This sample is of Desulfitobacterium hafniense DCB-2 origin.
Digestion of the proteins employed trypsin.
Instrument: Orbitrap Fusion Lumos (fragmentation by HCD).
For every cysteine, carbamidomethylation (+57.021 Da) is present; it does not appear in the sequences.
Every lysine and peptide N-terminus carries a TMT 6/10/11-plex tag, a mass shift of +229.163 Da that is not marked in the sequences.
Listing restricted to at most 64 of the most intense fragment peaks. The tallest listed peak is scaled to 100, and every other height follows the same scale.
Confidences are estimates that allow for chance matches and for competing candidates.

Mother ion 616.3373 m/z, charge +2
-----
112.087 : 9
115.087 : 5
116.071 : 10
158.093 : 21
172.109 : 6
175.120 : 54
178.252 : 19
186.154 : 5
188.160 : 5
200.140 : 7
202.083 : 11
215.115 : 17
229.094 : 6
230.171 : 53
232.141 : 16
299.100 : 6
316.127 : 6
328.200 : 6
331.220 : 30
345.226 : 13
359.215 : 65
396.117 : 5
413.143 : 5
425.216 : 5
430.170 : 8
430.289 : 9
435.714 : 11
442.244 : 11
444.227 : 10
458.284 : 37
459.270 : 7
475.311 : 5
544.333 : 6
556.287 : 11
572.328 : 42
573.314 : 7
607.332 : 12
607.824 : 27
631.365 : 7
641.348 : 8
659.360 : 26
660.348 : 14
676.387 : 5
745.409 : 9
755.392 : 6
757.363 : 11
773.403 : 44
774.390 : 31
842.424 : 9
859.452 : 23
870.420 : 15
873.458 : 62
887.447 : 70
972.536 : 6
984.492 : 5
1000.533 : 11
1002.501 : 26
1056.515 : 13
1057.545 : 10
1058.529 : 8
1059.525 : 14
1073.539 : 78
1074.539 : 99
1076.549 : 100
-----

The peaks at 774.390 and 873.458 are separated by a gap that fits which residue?
Observed difference: 99.068. Matching residue: valine (V). Residue mass: 99.068.

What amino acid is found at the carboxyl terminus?
Arginine, symbol R.

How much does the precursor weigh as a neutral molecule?
1230.660 Da, calculated as (m/z − 1.00728) × 2.

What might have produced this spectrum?
EVNSNNIGR 0.99

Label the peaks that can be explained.
y(1) 175.120, y(2) 232.141, y(3) 345.226, y(4) 459.270, y(5) 573.314, y(6) 660.348, y(7) 774.390, y(8) 873.458, b(1) 359.215, b(2) 458.284, b(3) 572.328, b(4) 659.360, b(5) 773.403, b(6) 887.447, b(7) 1000.533, b(8) 1057.545, y(1)-NH3 158.093, y(2)-NH3 215.115, y(3)-NH3 328.200, y(4)-NH3 442.244, y(5)-NH3 556.287, y(7)-NH3 757.363, b(4)-H2O 641.348, b(5)-H2O 755.392, b(6)-NH3 870.420, a(1) 331.220, a(2) 430.289, a(3) 544.333, a(4) 631.365, a(5) 745.409, a(6) 859.452, a(7) 972.536, parent-H2O++ 607.332, parent-NH3++ 607.824, int(NS) 202.083, int(NN) 229.094, int(NSN) 316.127, int(NSNN) 430.170, immonium R-NH3 112.087, tag ion 230.171

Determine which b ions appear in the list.
b1, b2, b3, b4, b5, b6, b7 and b8.